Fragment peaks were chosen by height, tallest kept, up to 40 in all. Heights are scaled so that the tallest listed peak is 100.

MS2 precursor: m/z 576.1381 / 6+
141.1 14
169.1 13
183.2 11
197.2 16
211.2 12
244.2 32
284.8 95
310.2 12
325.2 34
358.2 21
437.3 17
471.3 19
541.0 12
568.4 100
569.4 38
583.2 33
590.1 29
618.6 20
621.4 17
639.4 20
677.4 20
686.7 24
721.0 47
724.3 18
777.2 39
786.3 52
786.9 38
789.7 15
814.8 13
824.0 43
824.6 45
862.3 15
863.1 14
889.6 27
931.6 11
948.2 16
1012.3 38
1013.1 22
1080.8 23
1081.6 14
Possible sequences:
  IWHHTFYNELRVAPEEHPVLLTEAPLNPK at M+1	30%
  IWHHTFYN[Deamidated]ELRVAPEEHPVLLTEAPLNPK	5%
Precursor neutral mass: 3450.785 Da (M+1 peak)
Peak labels for the first candidate: 244.2 y2, 284.8 y5²⁺, 358.2 y3, 437.3 b3, 471.3 y4, 568.4 y5, 569.4 y5 M+1, 621.4 y6-H2O, 639.4 y6, 721.0 b17³⁺, 786.3 b19³⁺, 824.0 b20³⁺, 1012.3 b16²⁺, 1080.8 b17²⁺

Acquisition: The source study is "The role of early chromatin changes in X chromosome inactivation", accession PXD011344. Taxonomy: Mus musculus. Experimental condition: strain: TX1072 female embryonic stem cell line or derived clone; material: embryonic stem cell nuclear extract; extract: anti-FLAG immunoprecipitation, on-bead digest. Peptides were produced with trypsin as the protease. The fragmentation method was HCD, and the measurements were made on Orbitrap Fusion. MS2 resolution: low (0.5 m/z tolerance).